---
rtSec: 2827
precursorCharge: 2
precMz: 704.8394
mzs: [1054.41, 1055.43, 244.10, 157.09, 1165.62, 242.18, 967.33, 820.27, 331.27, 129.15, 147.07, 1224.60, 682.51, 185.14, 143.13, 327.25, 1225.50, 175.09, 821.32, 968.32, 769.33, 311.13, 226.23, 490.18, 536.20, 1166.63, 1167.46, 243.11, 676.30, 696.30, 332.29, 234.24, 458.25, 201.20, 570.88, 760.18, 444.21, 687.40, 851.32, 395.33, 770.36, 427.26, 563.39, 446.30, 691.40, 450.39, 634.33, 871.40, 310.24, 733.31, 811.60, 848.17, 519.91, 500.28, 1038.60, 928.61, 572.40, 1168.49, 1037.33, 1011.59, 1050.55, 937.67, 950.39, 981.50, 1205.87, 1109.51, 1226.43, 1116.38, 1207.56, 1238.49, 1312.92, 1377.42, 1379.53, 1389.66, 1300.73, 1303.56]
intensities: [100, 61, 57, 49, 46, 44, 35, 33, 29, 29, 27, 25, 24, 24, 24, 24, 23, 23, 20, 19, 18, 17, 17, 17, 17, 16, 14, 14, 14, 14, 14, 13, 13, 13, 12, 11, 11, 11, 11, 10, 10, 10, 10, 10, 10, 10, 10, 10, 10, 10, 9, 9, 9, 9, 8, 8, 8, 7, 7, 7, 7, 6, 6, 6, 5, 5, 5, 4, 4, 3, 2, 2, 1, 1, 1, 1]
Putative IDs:
- AIGISFSQDAEDR - 99%
Modifications: none | Molecular formula: C59H93N17O23 | Precursor mass error: +0.9 ppm | Backbone bonds with an ion: 8 of 12 | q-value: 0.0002
Fragment assignments: y1 = 175.09, y4 = 490.18, y6 = 733.31, y7 = 820.27, y8 = 967.33, y9 = 1054.41, y10 = 1167.46, y11 = 1224.60, b2 = 185.14, b3 = 242.18, b7 = 676.30, y8-NH3 = 950.39, y9-NH3 = 1037.33, y11-NH3 = 1207.56, a4 = 327.25, a2 or y1-H2O = 157.09, y7 isotope = 821.32, y8 isotope = 968.32, y9 isotope = 1055.43, y10 isotope = 1168.49, y11 isotope = 1225.50

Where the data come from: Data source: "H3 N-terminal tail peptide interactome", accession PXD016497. The sample originates from Xenopus laevis. Experimental condition: material: egg extract; extract: biotinylated H3.3 N-terminal tail peptide pull-down, streptavidin beads. Digestion protease: trypsin. Instrument = Orbitrap Fusion; fragmentation = HCD. Fragment m/z values are accurate only to about 0.5.